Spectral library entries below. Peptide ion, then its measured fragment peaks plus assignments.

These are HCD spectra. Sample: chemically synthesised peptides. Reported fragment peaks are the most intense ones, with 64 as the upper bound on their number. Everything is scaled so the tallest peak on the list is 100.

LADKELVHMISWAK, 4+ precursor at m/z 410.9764
110.072 / 18% [Imm-H]
129.103 / 23% [y1-H2O]
130.065 / 7%
130.087 / 8% [y1-NH3]
141.066 / 3%
147.113 / 12% [y1]
157.134 / 8% [a2]
159.077 / 4% [int. AD-CO]
159.092 / 8% [Imm-W]
185.128 / 4% [b2]
187.071 / 4% [int. AD]
200.140 / 2% [y2-H2O]
217.137 / 4%
218.150 / 10% [y2]
226.119 / 4%
237.134 / 2% [int. VH]
243.134 / 2% [int. EL]
244.129 / 3% [int. DK]
246.123 / 2% [int. SW-CO]
274.119 / 3% [int. SW]
361.695 / 3%
374.885 / 1%
383.218 / 5%
388.207 / 2%
397.214 / 14%
404.230 / 5% [y3]
436.726 / 20% [y7++]
439.760 / 3%
442.241 / 7%
444.209 / 3% [int. ADKE]
447.917 / 14% [y11+++]
453.756 / 10% [b8++]
462.734 / 4%
470.308 / 2%
480.258 / 2%
480.586 / 4%
481.266 / 3%
483.594 / 2%
486.259 / 31% [y8++]
491.262 / 21% [y4]
503.935 / 12%
509.938 / 100% [y13+++]
519.277 / 5% [b9++]
542.803 / 6% [y9++]
557.294 / 5% [b5]
562.794 / 3%
585.331 / 2%
598.319 / 7% [y10-H2O++]
604.346 / 18% [y5]
607.325 / 14% [y10++]
610.321 / 2%
619.336 / 2% [b11++]
638.352 / 2%
641.835 / 2%
646.827 / 2%
655.831 / 2%
656.361 / 7%
671.372 / 12% [y11++]
722.381 / 2%
728.886 / 5% [y12++]
735.386 / 18% [y6]
769.447 / 5% [b7]
793.423 / 3%
872.446 / 5% [y7]
Estimated probability: 99%

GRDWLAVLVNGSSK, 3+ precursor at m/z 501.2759
110.072 / 7%
120.081 / 100%
129.103 / 32% [y1-H2O]
130.065 / 8%
130.087 / 8% [y1-NH3]
136.076 / 13%
143.118 / 10%
147.113 / 14% [y1]
155.081 / 12%
159.091 / 6% [Imm-W]
171.113 / 6%
173.128 / 7%
175.119 / 22%
183.150 / 8%
185.165 / 16%
197.128 / 13%
198.127 / 6%
199.182 / 8%
201.123 / 6%
205.123 / 6%
213.160 / 11%
215.139 / 41%
216.135 / 8% [y2-H2O]
217.132 / 7%
225.123 / 7%
233.165 / 48%
234.145 / 12% [y2]
243.137 / 22%
258.144 / 7%
261.159 / 11%
268.165 / 6%
275.172 / 7%
300.666 / 10%
321.177 / 9% [y3]
329.156 / 10% [b3]
336.185 / 11%
378.199 / 18% [y4]
386.756 / 8%
387.271 / 7%
435.282 / 60%
475.213 / 11% [y5-NH3]
482.838 / 8%
483.191 / 17%
490.798 / 16%
492.241 / 40% [y5]
515.235 / 13% [b4]
515.368 / 9%
588.346 / 13%
591.310 / 40% [y6]
600.325 / 15% [a5]
602.400 / 24%
628.320 / 24% [b5]
671.363 / 25% [a6]
699.357 / 66% [b6]
704.394 / 29% [y7]
715.482 / 6%
756.411 / 6%
770.431 / 23% [a7]
772.511 / 19%
798.425 / 27% [b7]
803.458 / 8% [y8]
869.558 / 70%
911.513 / 6% [b8]
998.595 / 7%
Estimated probability: 99%